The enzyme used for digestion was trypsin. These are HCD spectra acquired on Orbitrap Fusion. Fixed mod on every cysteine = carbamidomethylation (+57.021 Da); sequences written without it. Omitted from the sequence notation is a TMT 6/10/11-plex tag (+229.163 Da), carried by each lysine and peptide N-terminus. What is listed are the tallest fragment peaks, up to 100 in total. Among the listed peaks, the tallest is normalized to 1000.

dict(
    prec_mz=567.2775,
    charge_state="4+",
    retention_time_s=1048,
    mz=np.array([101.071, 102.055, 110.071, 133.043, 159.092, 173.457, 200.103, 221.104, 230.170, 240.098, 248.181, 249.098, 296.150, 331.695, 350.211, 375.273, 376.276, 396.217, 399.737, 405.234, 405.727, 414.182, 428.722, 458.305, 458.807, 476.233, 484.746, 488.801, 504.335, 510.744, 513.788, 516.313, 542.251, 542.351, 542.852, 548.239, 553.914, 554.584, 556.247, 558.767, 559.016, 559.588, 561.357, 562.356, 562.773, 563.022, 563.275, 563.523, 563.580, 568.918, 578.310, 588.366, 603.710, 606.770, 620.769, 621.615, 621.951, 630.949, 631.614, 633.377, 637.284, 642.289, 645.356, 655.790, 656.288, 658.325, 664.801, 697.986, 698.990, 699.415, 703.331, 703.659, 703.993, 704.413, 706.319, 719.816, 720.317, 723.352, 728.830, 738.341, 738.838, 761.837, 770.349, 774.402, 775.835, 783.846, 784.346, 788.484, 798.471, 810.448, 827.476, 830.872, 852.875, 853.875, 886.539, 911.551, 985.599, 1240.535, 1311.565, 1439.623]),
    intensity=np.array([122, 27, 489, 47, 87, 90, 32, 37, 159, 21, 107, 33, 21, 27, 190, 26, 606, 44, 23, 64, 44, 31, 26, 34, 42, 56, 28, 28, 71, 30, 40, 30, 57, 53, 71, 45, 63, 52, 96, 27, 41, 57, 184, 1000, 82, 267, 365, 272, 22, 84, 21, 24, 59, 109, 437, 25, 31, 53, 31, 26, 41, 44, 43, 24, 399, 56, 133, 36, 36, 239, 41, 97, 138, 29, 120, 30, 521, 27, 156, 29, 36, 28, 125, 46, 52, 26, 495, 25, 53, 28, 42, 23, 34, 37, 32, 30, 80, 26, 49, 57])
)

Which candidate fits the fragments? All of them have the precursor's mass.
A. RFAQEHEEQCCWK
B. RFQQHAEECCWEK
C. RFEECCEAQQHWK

RFEECCEAQQHWK, listed as C. Per candidate, the matched b and y ions number 5 for A, 2 for B and 23 for C.

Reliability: almost certain, 99%
Fragment matches: 101.071 [imm. Q], 102.055 [imm. E], 110.071 [imm. H], 133.043 [imm. C(cam)], 159.092 [imm. W], 200.103 [internal-AQ], 230.170 [whole tag], 331.695 [b3++], 350.211 [y3++], 376.276 [y1], 396.217 [b4++], 405.727 [y4-NH3++], 476.233 [b5++], 513.788 [y6++], 516.313 [b2-NH3], 556.247 [b6++], 562.356 [y2], 562.773 [parent-H2O++++], 563.022 [parent-NH3++++], 563.275 [parent-NH3++++ iso1], 563.523 [parent-NH3++++ iso2], 568.918 [b11+++], 578.310 [y7++], 620.769 [b7++], 630.949 [b12+++], 645.356 [b3-NH3], 656.288 [b8++], 658.325 [y8++], 699.415 [y3], 720.317 [b9++], 738.341 [y9++], 738.838 [y9++ iso1], 774.402 [b4-NH3], 775.835 [b10-NH3++], 784.346 [b10++], 810.448 [y4-NH3], 827.476 [y4], 852.875 [b11++], 1240.535 [b7], 1311.565 [b8], 1439.623 [b9]